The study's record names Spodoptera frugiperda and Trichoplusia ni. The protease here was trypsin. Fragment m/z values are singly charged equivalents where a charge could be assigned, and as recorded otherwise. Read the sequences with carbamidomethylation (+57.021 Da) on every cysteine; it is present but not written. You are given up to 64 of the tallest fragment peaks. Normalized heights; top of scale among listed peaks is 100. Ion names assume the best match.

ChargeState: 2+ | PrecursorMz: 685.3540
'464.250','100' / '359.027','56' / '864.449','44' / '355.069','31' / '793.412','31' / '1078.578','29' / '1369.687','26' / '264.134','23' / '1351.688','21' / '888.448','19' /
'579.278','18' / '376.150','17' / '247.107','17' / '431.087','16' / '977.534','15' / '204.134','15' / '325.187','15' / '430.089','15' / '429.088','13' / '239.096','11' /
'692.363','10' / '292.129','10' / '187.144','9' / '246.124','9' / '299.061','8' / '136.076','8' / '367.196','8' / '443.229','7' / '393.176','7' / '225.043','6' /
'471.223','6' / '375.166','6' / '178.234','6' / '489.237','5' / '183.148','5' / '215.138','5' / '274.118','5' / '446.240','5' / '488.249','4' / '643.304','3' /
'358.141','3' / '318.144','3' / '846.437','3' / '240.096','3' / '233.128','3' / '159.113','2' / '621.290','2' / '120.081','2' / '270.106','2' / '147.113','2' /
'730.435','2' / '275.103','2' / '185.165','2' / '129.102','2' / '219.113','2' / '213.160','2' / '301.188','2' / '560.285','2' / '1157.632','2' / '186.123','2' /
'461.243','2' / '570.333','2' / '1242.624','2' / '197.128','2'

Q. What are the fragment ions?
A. 129.102: y1-H2O, 136.076: imm(Y), 147.113: y1, 186.123: y2-H2O, 187.144: internal TL-CO, 197.128: internal TL-H2O, 204.134: y2, 215.138: internal TL, 264.134: a2, 274.118: b2-H2O, 275.103: b2-NH3, 292.129: b2, 318.144: internal PYG, 367.196: y3, 375.166: b3-H2O, 376.150: b3-NH3, 393.176: b3, 446.240: y4-H2O, 464.250: y4, 488.249: b4-H2O, 489.237: b4-NH3, 579.278: y5, 692.363: y6, 793.412: y7, 846.437: y8-H2O, 864.449: y8, 888.448: b8-H2O, 977.534: y9, 1078.578: y10

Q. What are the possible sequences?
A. QYTLATIDPYGK (confident)